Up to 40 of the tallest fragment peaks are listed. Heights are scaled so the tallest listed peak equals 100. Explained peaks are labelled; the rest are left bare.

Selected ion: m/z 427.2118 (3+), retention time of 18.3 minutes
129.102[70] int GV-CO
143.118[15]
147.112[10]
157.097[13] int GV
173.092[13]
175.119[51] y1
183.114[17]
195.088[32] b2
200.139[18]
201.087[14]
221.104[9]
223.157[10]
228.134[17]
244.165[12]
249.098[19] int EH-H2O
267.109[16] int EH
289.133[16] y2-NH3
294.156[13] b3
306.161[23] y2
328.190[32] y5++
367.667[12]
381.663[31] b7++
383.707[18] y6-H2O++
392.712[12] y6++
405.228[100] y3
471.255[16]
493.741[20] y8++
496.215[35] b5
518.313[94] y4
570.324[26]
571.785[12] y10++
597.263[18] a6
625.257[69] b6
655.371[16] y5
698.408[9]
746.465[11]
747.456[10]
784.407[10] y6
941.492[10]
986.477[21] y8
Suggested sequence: HGVSDEHIVMR
Estimated probability: 99%
Modifications: none
Formula: C53H86N18O17S
Calculated monoisotopic mass: 1278.6139 Da
Mass error: -0.3 ppm
Share of listed intensity explained: 76%
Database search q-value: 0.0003
Protein's organism: Escherichia coli

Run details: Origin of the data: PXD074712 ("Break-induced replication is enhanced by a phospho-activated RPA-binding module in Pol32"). Species listed for the study: Escherichia coli and Saccharomyces cerevisiae. Conditions of this sample: material: recombinant Trx-Pol32 RBM (aa 248-264) fusion protein expressed in E. coli; treatment: in vitro kinase reaction with TAP-tagged Cdc7. The peptides result from digestion with trypsin. MS/MS on Orbitrap Exploris 480, fragmentation by HCD.